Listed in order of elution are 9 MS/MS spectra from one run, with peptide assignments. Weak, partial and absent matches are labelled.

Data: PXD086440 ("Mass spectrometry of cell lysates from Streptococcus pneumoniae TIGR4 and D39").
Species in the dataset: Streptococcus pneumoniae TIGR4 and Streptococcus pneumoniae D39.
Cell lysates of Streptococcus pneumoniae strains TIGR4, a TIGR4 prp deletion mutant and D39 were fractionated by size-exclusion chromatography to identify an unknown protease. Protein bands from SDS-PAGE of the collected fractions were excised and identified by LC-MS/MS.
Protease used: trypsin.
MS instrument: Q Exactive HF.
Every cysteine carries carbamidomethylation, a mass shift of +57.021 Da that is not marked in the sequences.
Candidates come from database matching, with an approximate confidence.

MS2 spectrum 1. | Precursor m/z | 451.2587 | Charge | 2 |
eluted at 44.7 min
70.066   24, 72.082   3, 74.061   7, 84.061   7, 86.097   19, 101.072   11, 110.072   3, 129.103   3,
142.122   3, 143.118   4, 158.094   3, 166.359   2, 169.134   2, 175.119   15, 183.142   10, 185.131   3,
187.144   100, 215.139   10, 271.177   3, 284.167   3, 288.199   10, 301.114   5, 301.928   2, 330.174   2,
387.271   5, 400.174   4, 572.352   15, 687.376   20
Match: TLDGQVLR
ID confidence: 99%
Fragment matches: 187.144 a2, 687.376 y6, 86.097 immonium L/I, 175.119 y1, 572.352 y5, 101.072 immonium Q, 288.199 y2, 215.139 b2, 74.061 a1, 301.114 internal-DGQ, 387.271 y3, 271.177 y2-NH3, 72.082 immonium V, 158.094 y1-NH3

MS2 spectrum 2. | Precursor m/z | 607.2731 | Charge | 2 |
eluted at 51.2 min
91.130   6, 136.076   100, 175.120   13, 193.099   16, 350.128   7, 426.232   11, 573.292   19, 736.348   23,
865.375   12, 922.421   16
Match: AGYGEYFNHR
ID confidence: 90%
Fragment matches: 136.076 immonium Y, 736.348 y5, 573.292 y4, 922.421 y7, 175.120 y1

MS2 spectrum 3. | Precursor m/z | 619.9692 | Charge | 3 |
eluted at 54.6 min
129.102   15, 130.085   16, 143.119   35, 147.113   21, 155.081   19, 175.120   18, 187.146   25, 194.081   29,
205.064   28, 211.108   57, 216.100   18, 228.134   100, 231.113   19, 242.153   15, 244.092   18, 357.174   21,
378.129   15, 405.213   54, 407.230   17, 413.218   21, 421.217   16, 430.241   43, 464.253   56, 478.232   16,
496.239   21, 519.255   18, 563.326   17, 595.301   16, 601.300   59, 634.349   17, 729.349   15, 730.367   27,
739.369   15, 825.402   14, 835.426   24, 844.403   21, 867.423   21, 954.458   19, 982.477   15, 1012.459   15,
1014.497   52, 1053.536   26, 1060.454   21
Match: IQDAGISITDNEGNPSAR
ID confidence: 90%
Fragment matches: 601.300 y6, 1014.497 b10, 430.241 y4, 844.403 y8, 1060.454 y10, 413.218 y4-NH3, 357.174 b3, 175.120 y1, 244.092 internal-DAG, 242.153 b2

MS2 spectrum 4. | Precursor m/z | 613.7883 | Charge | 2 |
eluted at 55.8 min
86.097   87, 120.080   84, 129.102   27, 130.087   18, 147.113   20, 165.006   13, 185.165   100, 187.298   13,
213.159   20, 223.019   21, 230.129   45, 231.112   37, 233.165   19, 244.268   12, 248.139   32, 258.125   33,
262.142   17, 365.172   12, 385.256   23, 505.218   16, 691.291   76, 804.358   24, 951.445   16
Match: QFFIGENEDK
ID confidence: 99%
Fragment matches: 86.097 immonium L/I, 120.080 immonium F, 691.291 y6, 258.125 b2-H2O, 248.139 a2, 129.102 y1-H2O, 804.358 y7, 147.113 y1, 130.087 y1-NH3, 262.142 y2, 951.445 y8, 505.218 y4

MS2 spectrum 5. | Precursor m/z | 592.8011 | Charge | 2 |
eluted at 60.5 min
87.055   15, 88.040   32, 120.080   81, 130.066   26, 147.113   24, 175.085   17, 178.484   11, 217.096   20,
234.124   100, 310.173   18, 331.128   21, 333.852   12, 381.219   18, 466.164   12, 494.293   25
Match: NFSNEVLAYK
ID confidence: 90%
Fragment matches: 234.124 a2, 120.080 immonium F, 494.293 y4, 147.113 y1, 381.219 y3, 310.173 y2, 87.055 a1

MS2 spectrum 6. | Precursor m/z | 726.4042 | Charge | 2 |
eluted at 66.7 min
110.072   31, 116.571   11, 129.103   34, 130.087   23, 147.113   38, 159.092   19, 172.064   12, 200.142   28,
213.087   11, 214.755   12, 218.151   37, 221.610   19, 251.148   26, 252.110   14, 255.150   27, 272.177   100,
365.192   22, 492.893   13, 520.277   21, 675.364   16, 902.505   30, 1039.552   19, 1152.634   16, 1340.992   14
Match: WILHNLNETIAK
ID confidence: 99%
Fragment matches: 272.177 a2, 147.113 y1, 218.151 y2, 129.103 y1-H2O, 110.072 immonium H, 902.505 y8, 251.148 internal-LH, 130.087 y1-NH3, 365.192 internal-LHN, 520.277 y9++, 159.092 immonium W, 1039.552 y9, 675.364 y6, 1152.634 y10, 252.110 internal-HN

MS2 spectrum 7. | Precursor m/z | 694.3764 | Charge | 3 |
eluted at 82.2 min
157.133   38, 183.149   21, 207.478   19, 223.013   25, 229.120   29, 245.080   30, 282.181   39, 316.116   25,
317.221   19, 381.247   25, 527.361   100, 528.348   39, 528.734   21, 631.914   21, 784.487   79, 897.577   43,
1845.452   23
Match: AIDEAGIDADNVLSGIPLAVK
ID confidence: 60%
Fragment matches: 527.361 y5, 784.487 y8, 897.577 y9, 282.181 internal-PLA, 157.133 a2, 229.120 internal-ID, 381.247 internal-GIPL, 316.116 internal-DEA, 317.221 y3

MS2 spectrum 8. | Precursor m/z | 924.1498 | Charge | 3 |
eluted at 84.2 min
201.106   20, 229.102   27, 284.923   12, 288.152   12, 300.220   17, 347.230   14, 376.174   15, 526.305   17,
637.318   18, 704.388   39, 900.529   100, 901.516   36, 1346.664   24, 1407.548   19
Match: LGEIITPHGTFPTPMFMPVGTQATVK
ID confidence: 60%
Fragment matches: 900.529 y9, 704.388 y7, 229.102 internal-PM, 201.106 internal-PM-CO, 347.230 y3

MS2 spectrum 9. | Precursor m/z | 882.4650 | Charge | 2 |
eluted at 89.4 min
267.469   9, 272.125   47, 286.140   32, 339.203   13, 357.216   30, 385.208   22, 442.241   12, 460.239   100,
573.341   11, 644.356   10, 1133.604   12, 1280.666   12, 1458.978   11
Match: VDGLVFFVENALPSEK
ID confidence: 90%
Fragment matches: 460.239 y4, 272.125 b3, 286.140 internal-DGL, 357.216 a4, 385.208 b4, 1280.666 y11, 1133.604 y10, 644.356 y6